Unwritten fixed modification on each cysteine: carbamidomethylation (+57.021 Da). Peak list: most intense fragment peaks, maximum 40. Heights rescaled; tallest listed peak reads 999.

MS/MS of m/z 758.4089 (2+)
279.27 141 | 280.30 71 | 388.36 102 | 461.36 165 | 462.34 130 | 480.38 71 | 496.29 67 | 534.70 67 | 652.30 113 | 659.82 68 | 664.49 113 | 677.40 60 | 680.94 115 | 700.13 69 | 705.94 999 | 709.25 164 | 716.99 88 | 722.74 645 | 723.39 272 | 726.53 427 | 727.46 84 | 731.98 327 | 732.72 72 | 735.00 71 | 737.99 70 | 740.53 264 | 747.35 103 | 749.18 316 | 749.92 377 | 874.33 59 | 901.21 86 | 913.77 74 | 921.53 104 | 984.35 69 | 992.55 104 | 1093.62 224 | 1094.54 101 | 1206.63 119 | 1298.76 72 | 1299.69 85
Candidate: VPLLTAEQEM(ox)GIAK, near certain
Molecular formula: C66H114N16O22S; Theoretical neutral mass: 1514.8014 Da; Species: Eubacterium limosum
Ion assignments:
279.27 141 <n/a> | 280.30 71 <n/a> | 388.36 102 <y4> | 461.36 165 <y8^2> | 462.34 130 <n/a> | 480.38 71 <n/a> | 496.29 67 <n/a> | 534.70 67 <n/a> | 652.30 113 <n/a> | 659.82 68 <n/a> | 664.49 113 <y6> | 677.40 60 <n/a> | 680.94 115 <n/a> | 700.13 69 <y13-H2O^2> | 705.94 999 <n/a> | 709.25 164 <y13^2> | 716.99 88 <n/a> | 722.74 645 <n/a> | 723.39 272 <n/a> | 726.53 427 <n/a> | 727.46 84 <n/a> | 731.98 327 <n/a> | 732.72 72 <n/a> | 735.00 71 <n/a> | 737.99 70 <n/a> | 740.53 264 <n/a> | 747.35 103 <n/a> | 749.18 316 <prec-H2O^2> | 749.92 377 <n/a> | 874.33 59 <n/a> | 901.21 86 <n/a> | 913.77 74 <n/a> | 921.53 104 <y8> | 984.35 69 <n/a> | 992.55 104 <y9> | 1093.62 224 <y10> | 1094.54 101 <y10 M+1> | 1206.63 119 <y11> | 1298.76 72 <b12> | 1299.69 85 <n/a>

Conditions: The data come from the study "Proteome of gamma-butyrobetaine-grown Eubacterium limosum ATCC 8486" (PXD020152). The sample under study is from Eubacterium limosum. Cleaved with trypsin. Source instrument: Orbitrap Fusion. Low-resolution MS/MS; allow 0.5 m/z on fragment masses.